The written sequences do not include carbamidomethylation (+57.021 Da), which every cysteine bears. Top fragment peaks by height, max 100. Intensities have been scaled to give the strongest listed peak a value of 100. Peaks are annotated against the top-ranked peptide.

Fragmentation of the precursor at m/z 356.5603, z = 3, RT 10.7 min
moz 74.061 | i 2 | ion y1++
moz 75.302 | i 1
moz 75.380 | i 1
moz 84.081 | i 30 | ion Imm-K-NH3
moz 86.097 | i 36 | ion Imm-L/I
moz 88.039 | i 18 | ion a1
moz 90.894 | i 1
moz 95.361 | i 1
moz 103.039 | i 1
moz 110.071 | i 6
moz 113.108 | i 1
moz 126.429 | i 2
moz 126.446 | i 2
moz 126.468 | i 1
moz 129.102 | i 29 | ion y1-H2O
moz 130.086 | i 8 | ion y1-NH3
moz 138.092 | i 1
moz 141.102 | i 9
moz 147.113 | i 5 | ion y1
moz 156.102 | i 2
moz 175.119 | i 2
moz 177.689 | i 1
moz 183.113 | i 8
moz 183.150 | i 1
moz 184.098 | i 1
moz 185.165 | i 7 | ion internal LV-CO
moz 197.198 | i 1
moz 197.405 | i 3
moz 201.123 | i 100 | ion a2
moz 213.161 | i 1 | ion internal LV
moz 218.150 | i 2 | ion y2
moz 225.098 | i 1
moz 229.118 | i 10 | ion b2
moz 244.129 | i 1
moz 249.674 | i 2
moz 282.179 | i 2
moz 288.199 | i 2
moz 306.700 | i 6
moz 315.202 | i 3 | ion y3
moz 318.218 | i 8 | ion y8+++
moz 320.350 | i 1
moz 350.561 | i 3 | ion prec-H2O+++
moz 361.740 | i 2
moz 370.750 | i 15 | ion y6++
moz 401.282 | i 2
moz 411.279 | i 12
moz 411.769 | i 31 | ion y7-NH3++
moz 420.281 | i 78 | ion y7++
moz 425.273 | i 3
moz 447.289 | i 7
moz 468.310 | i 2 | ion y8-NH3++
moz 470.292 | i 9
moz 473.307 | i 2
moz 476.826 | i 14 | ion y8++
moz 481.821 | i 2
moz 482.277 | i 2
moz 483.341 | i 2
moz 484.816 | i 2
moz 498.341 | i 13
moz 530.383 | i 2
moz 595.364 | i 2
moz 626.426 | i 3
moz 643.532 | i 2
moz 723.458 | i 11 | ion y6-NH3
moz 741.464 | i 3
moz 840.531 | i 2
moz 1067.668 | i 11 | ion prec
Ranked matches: {"DLVLRRPAK": "near certain, 99%"}
Modifications: none | Formula: C47H86N16O12 | Bonds covered: 6 of 8 | Precursor neutral mass: 1066.659 Da | Order taken from the database: L4-R6

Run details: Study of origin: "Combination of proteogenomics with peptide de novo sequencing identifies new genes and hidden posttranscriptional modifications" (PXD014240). Organism: Sordaria macrospora. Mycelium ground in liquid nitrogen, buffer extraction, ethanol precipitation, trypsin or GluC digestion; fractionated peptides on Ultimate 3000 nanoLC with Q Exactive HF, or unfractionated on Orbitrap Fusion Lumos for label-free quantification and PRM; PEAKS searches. Conditions of this sample: strain: R19027 (wild type); genotype: wild type; genome: PRJNA391581; material: mycelium; time: 7 days; medium: BMM liquid medium; method: trypsin digestion, pH 8. Digestion enzyme: trypsin.